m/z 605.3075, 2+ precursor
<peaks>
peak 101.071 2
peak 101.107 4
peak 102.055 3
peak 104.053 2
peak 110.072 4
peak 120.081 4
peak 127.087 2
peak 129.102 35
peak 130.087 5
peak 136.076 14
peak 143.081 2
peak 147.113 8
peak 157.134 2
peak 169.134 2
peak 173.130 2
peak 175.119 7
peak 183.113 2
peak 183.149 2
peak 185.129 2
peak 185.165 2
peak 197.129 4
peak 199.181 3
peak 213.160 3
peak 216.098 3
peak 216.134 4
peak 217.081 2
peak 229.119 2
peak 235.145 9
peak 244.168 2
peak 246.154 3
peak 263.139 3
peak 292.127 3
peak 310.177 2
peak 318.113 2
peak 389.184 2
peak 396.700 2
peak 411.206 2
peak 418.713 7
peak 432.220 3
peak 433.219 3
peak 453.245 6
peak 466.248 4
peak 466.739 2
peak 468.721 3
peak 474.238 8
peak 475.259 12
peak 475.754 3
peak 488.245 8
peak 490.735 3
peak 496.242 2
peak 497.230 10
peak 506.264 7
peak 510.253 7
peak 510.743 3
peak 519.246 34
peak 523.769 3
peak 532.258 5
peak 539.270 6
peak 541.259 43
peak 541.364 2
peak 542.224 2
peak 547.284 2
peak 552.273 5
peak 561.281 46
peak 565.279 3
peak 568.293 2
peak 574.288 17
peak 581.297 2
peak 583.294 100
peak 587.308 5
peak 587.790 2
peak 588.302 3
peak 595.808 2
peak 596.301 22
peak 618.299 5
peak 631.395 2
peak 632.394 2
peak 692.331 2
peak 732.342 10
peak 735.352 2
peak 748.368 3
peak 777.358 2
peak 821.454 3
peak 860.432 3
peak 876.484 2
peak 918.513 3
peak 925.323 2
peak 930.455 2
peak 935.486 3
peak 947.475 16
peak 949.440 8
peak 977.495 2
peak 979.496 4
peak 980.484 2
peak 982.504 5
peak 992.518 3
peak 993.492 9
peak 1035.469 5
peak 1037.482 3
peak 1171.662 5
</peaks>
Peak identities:
imm. K	101.107
imm. E	102.055
imm. Y	136.076
y1	175.119
a2	235.145
y2	246.154
b2	263.139
y4	432.220
y8^2+	474.238
y9^2+	523.769
prec-H2O^2+	596.301
y5	618.299
y6	732.342
y7	860.432
y8-NH3	930.455
y8	947.475
Possible peptides:
* YVSKNWGEAR [95%]
Chemical formula: C54H80N16O16
Theoretical neutral mass: 1208.5938 Da
Intensity explained: 17%
Backbone bonds with an ion: 8 of 9
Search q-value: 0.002
Protein: Type 2 DNA topoisomerase 6 subunit A (top6A, Q6LXB5)
Organism: Methanococcus maripaludis
Observed mass: 1208.600 Da
Cleavage: one end was not made by the enzyme
Stretches of unproven order: G7-E8

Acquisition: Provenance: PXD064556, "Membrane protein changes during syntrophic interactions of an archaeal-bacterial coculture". Organisms in this study: Nitratidesulfovibrio vulgaris str. Hildenborough and Methanococcus maripaludis S2. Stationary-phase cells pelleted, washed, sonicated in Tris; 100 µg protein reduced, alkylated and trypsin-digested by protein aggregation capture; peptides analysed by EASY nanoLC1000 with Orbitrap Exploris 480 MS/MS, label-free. The sample: treatment: monoculture; material: whole cells; medium: CCMA medium, anaerobic, 37 °C; time: stationary phase. Digestion: trypsin. Acquisition: HCD on Orbitrap Exploris 480.